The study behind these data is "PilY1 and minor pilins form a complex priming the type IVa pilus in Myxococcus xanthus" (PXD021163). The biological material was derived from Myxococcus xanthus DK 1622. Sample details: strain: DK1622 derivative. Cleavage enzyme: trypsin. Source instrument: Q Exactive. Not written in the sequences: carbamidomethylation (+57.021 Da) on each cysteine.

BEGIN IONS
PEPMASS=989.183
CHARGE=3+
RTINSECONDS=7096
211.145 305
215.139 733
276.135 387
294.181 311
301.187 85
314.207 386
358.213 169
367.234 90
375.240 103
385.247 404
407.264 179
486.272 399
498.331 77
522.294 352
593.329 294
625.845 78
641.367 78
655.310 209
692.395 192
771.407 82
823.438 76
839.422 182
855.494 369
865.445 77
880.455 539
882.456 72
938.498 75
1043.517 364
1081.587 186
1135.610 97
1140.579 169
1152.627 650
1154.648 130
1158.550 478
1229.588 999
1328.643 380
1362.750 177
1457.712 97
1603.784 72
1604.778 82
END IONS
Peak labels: y2 294.181 | y3 407.264 | y4 522.294 | y5 593.329 | y6 692.395 | y7 823.438 | y8 880.455 | y9 1043.517 | y10 1158.550 | y11 1229.588 | y12 1328.643 | y14 1603.784 | b2 215.139 | b3 314.207 | b4 385.247 | b5 498.331 | b8 855.494 | b10 1081.587 | b11 1152.627 | b13 1362.750 | b4-18 367.234 | b11-17 1135.610 | int(PI) 211.145 | int(FQ) 276.135 | int(PIF) 358.213 | int(PIFQ) 486.272 | y14 isotope 1604.778
Suggested sequence: TIVAINKDPEAPIFQVADYGMVADLFK (confidence 0.99)
Modifications: none | Share of listed intensity explained: 86% | Cleavages seen: 19 of 26 | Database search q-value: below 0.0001 | From protein: Electron transfer flavoprotein subunit alpha (etfA, Q1CZW7) | Residues: 282-308 | Protein's organism: Myxococcus xanthus | Order not shown by the fragments: T1-I2, N6-D8, P9-E10, P12-I13, F14-Q15, F26-K27